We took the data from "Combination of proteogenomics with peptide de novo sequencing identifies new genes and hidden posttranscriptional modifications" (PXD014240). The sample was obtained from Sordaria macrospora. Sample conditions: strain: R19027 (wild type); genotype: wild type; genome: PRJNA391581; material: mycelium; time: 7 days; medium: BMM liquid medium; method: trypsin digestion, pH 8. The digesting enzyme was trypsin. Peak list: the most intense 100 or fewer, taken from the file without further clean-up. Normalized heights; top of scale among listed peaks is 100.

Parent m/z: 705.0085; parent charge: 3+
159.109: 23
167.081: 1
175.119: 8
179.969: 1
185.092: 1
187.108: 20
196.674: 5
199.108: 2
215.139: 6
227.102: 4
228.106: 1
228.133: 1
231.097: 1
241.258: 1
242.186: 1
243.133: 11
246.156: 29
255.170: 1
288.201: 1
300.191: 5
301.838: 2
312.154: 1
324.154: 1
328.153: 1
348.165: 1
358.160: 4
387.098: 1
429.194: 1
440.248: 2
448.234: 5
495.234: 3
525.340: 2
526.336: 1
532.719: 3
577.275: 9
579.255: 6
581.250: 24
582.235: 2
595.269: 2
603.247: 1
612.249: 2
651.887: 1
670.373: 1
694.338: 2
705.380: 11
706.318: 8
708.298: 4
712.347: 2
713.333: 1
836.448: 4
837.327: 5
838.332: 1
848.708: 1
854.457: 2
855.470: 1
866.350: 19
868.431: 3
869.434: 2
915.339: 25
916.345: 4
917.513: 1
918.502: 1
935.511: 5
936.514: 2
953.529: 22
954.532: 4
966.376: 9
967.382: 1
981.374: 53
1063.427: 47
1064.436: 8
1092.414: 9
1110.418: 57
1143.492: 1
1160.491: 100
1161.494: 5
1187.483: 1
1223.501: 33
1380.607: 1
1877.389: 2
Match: IKPETTPSVPPEEESMDAR
P(correct): 0.99
Molecular formula: C89H145N23O34S
Calculated monoisotopic mass: 2112.0045 Da
Precursor mass error: -0.4 ppm
Bond coverage: 10 of 18
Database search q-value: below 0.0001
From protein: tRNA-dihydrouridine(47) synthase [NAD(P)(+)] (SMACR_05742, A0A8S8ZJN4)
Residues: 232-250
Taxon: Sordaria macrospora
Precursor neutral mass: 2112.004 Da
Fragment matches:
| m/z | ion |
|---|---|
| 167.081 | internal PS-H2O |
| 175.119 | y1 |
| 185.092 | internal PS |
| 187.108 | internal SV |
| 199.108 | internal TP |
| 227.102 | internal PE |
| 228.106 | internal PE M+1 |
| 231.097 | internal ET |
| 242.186 | b2 |
| 246.156 | y2 |
| 324.154 | internal PPE |
| 328.153 | internal PET |
| 579.255 | y5 |
| 670.373 | b6 |
| 708.298 | y6 |
| 836.448 | b8-H2O |
| 854.457 | b8 |
| 935.511 | b9-H2O |
| 936.514 | b9-H2O M+1 |
| 953.529 | b9 |
| 954.532 | b9 M+1 |
| 966.376 | y8 |
| 967.382 | y8 M+1 |
| 1063.427 | y9 |
| 1064.436 | y9 M+1 |
| 1160.491 | y10 |
| 1161.494 | y10 M+1 |